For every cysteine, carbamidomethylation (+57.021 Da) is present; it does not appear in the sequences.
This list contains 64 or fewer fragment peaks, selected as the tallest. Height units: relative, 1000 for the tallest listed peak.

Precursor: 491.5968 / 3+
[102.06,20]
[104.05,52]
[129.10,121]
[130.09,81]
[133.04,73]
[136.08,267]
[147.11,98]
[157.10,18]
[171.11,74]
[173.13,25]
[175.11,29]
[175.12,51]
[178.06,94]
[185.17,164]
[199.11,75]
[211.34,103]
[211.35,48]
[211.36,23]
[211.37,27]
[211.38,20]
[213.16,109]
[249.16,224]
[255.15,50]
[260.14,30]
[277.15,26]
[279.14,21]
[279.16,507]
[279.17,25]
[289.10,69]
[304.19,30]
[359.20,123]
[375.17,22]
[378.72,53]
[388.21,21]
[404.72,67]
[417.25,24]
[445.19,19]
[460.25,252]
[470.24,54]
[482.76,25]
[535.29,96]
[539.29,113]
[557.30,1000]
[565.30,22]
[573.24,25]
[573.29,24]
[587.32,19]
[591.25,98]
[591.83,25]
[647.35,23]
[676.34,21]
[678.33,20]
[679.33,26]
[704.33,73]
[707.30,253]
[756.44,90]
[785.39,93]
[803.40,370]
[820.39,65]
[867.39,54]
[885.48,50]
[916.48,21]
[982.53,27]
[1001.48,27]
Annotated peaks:
175.12,y1
359.20,y3
460.25,y4
557.30,y5
279.16,y5^2
1001.48,y9
565.30,y10^2
213.16,b2
587.32,b5
803.40,b7
916.48,b8
255.15,y2-NH3
539.29,y5-H2O
785.39,b7-H2O
185.17,a2
171.11,internal PT-CO
199.11,internal PT
260.14,internal MK
375.17,internal MKD
445.19,internal DSEI
102.06,immonium E
104.05,immonium M
Assignment: LVMKDSEIPTSPR (almost certain)
PTMs: none; Elemental formula: C63H109N17O21S; Calculated monoisotopic mass: 1471.7705 Da; Share of listed intensity explained: 55%; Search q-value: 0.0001; From protein: Photosystem I reaction center subunit III (psaF, P29256); Organism: Synechocystis sp.; Precursor neutral mass: 1471.769 Da

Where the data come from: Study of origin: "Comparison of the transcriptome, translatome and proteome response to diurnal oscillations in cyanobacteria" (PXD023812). Sampled organism(s): Synechocystis sp. PCC 6803 substr. GT-I. Sample conditions: strain: PCC 6803 substrain GT-I; material: cells; medium: BG-11; setting: turbidostat photobioreactor, artificial day-night light regime, 7% CO2. Proteins were proteolysed with trypsin. Recorded with HCD fragmentation (instrument: Q Exactive HF).